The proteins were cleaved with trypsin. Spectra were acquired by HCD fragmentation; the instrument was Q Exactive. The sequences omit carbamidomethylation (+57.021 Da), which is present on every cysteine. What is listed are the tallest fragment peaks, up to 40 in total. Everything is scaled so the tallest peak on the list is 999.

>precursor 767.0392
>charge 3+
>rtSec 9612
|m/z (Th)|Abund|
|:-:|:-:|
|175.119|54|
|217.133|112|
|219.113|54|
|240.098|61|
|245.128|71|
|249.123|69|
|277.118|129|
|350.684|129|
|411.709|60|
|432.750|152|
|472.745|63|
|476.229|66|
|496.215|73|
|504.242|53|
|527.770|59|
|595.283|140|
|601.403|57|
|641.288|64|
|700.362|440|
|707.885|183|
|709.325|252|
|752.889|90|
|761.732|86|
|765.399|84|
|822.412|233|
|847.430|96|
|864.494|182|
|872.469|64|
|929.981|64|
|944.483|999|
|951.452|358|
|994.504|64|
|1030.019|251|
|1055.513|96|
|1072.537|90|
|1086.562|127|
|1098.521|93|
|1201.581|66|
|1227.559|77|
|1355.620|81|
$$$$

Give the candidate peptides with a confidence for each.
* AHSEAVNIEFEQPFPVEEAR (prob. 99%)

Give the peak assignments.
175.119 = y1 | 504.242 = y4 | 700.362 = y6 | 350.684 = y6++ | 847.430 = y7 | 944.483 = y8 | 472.745 = y8++ | 1072.537 = y9 | 1201.581 = y10 | 496.215 = b5 | 595.283 = b6 | 709.325 = b7 | 822.412 = b8 | 411.709 = b8++ | 951.452 = b9 | 476.229 = b9++ | 1098.521 = b10 | 1227.559 = b11 | 1355.620 = b12 | 1055.513 = y9-NH3 | 527.770 = y9-H2O++ | 217.133 = int. PF-CO | 245.128 = int. PF | 249.123 = int. EF-CO | 277.118 = int. EF

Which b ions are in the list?
b5, b6, b7, b8, b9, b10, b11 and b12.

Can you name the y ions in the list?
y1, y4, y6, y7, y8, y9 and y10.

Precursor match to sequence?
The calculated m/z is 767.0378, so the error is +1.8 ppm.